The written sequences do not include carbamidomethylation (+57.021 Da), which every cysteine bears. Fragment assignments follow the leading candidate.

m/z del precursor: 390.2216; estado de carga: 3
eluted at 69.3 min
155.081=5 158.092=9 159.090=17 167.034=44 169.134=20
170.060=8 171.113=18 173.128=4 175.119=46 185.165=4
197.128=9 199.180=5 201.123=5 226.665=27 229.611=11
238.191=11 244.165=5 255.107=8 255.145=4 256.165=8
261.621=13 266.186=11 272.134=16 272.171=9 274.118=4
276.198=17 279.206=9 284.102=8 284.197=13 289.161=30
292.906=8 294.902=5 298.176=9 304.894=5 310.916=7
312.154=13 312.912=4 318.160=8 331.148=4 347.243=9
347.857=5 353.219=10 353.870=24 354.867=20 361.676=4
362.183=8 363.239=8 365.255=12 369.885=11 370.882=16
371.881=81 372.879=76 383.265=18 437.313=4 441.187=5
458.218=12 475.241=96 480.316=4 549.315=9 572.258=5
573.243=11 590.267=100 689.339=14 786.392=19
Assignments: [(175.119, "y1 +R"), (289.161, "y2 +N"), (475.241, "y3 +W"), (590.267, "y4 +D"), (689.339, "y5 +V"), (786.392, "y6 +P"), (284.197, "b2 +[Acetyl]-IK"), (383.265, "b3 +V"), (480.316, "b4 +P"), (158.092, "y1-NH3"), (272.134, "y2-NH3"), (458.218, "y3-NH3"), (229.611, "y3-NH3++"), (572.258, "y4-H2O"), (573.243, "y4-NH3"), (266.186, "b2-H2O"), (365.255, "b3-H2O"), (169.134, "VP-CO internal"), (197.128, "VP internal"), (312.154, "PVD internal"), (159.090, "immonium W")]
Best match: [Acetyl]-IKVPVDWNR, 99%
Modified residues: acetylation on the N-terminus | Theoretical neutral mass: 1167.6400 Da | Precursor error: +2.5 ppm | Share of listed intensity explained: 47% | From protein: Plastin-2 (LCP1, P13796) | Protein positions: 433-441 | Organism: Homo sapiens | Order not fixed by the main ion series: I1-K2

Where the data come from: Sample organism: Homo sapiens. The sample: material: monocyte culture supernatant (secretome); method: SDS-PAGE in-gel digest, nanoLC-MS/MS Q Exactive HCD, label-free. Protein digestion was performed with trypsin. Method used for fragmentation: HCD.